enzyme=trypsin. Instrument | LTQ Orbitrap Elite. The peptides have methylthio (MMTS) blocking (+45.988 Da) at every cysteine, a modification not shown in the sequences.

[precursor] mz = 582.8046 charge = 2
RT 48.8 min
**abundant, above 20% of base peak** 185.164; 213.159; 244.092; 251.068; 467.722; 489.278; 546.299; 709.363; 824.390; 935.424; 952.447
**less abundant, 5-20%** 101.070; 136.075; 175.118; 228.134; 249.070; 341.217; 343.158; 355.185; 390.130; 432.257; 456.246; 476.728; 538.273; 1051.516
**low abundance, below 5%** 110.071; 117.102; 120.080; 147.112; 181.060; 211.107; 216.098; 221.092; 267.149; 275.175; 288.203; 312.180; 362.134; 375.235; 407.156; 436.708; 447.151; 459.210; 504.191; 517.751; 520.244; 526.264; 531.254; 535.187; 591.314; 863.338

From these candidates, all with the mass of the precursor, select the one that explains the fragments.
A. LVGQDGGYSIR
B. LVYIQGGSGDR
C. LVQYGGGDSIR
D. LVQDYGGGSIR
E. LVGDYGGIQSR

D. Matching the b and y ions to the spectrum gives 8 for A, 6 for B, 10 for C, 16 for D and 6 for E.

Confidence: 99%
Explained peaks: 175.12 (y1); 288.20 (y2); 375.24 (y3); 432.26 (y4); 489.28 (y5); 546.30 (y6); 709.36 (y7); 355.19 (y7^2+); 824.39 (y8); 952.45 (y9); 476.73 (y9^2+); 1051.52 (y10); 526.26 (y10^2+); 213.16 (b2); 341.22 (b3); 456.25 (b4); 935.42 (y9-NH3); 467.72 (y9-H2O^2+); 517.75 (y10-NH3^2+); 185.16 (a2); 216.10 (internal QD-CO); 221.09 (internal YG); 228.13 (internal VQ); 244.09 (internal QD); 407.16 (internal QDY); 101.07 (imm. Q); 136.08 (imm. Y)